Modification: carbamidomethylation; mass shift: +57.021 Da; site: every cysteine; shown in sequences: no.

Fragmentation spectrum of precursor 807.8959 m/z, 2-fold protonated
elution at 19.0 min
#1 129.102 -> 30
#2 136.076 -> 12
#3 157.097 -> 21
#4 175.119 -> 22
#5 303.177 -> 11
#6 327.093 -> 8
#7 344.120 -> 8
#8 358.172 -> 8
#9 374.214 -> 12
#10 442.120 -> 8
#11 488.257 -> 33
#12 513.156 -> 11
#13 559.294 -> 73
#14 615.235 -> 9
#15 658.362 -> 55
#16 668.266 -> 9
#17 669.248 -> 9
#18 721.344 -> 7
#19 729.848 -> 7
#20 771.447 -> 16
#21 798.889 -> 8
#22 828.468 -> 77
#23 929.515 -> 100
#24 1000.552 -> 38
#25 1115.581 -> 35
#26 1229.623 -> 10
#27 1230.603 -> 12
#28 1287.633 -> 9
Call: GVGNGN[+0.9840]DATGLVANAQR
Confidence: fair, 70%
Alternative assignments: GVGN[+0.9840]GNDATGLVANAQR - speculative, 25%
Same sequence; the site is what is uncertain.
Precursor neutral mass: 1613.777 Da
Fragment ions for the leading candidate:
#1 129.102 -> 30 a2
#2 136.076 -> 12 unknown
#3 157.097 -> 21 b2
#4 175.119 -> 22 y1
#5 303.177 -> 11 y2
#6 327.093 -> 8 unknown
#7 344.120 -> 8 internal GNGN[+0.9840]
#8 358.172 -> 8 unknown
#9 374.214 -> 12 y3
#10 442.120 -> 8 unknown
#11 488.257 -> 33 y4
#12 513.156 -> 11 unknown
#13 559.294 -> 73 y5
#14 615.235 -> 9 b7
#15 658.362 -> 55 y6
#16 668.266 -> 9 b8-18
#17 669.248 -> 9 b8-17
#18 721.344 -> 7 unknown
#19 729.848 -> 7 y15^2+
#20 771.447 -> 16 y7
#21 798.889 -> 8 prec-18^2+
#22 828.468 -> 77 y8
#23 929.515 -> 100 y9
#24 1000.552 -> 38 y10
#25 1115.581 -> 35 y11
#26 1229.623 -> 10 unknown
#27 1230.603 -> 12 y12
#28 1287.633 -> 9 y13

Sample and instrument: Metaproteomic analysis of biological traces recovered from historical garments to identify proteins from humans, microbes and other organisms. Thirteen textile samples were analysed. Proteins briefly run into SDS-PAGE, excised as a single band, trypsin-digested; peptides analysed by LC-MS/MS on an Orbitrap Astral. The sample: material: biological traces on historical clothing; extract: SDS-PAGE single band, trypsin digest. The protease here was trypsin. Spectrometer: Orbitrap Astral.